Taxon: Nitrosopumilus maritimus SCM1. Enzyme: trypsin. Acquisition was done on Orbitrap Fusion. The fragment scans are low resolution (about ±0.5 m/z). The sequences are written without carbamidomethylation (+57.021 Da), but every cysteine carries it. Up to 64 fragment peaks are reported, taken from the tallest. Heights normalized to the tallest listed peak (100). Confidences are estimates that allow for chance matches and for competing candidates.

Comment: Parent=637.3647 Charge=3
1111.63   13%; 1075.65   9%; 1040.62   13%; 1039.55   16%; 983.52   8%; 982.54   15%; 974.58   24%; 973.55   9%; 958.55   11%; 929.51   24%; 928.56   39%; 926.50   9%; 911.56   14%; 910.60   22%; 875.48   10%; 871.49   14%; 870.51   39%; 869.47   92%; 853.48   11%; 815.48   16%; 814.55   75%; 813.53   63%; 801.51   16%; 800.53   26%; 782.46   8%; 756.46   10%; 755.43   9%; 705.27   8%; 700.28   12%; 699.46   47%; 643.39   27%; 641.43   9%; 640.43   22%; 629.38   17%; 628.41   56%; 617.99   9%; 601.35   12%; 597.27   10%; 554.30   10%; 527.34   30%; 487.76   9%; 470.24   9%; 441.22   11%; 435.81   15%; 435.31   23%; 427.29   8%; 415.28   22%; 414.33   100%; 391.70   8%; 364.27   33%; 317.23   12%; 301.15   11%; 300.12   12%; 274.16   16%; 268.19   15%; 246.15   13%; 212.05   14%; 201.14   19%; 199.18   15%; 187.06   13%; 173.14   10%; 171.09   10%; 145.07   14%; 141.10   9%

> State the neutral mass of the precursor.
1909.072 Da. Working: subtract the proton mass 1.00728 from the m/z, then multiply by 3.

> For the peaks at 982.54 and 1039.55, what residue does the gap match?
A gap of 57.01 fits glycine (G), residue mass 57.02.

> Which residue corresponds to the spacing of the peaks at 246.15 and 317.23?
Here the gap is 71.08, a match for alanine (A) with its residue mass of 71.04.

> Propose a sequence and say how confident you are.
IIHYLNDIGATATIPAVK
Match confidence: 99%

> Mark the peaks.
ion	m/z
y4	414.33
b7	869.47
y6	628.41
y7	699.46
b7 M+1	870.51
y10	928.56
b3	364.27
y5 or b4	527.34
y8	800.53
y10 M+1	929.51
b7²⁺	435.31
y4 M+1	415.28
y10-H2O	910.60
b5	640.43
y6 M+1	629.38
b9	1039.55
y8 M+1	801.51
a2	199.18
b8	982.54
y10-H2O M+1	911.56
b9 M+1	1040.62
y2	246.15
y3	317.23
y7 M+1	700.28
b5 M+1	641.43
b8 M+1	983.52
y8-H2O	782.46

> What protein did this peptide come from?
Ferritin Dps family protein (Nmar_0573, A9A256), residues 58 to 75.

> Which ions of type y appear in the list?
y2, y3, y4, y6, y7, y8 and y10.

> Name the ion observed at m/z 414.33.
Ion y4 is the peak at m/z 414.33: the last 4 residues (PAVK), charge 1+.

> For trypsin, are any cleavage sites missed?
Missed cleavages: none.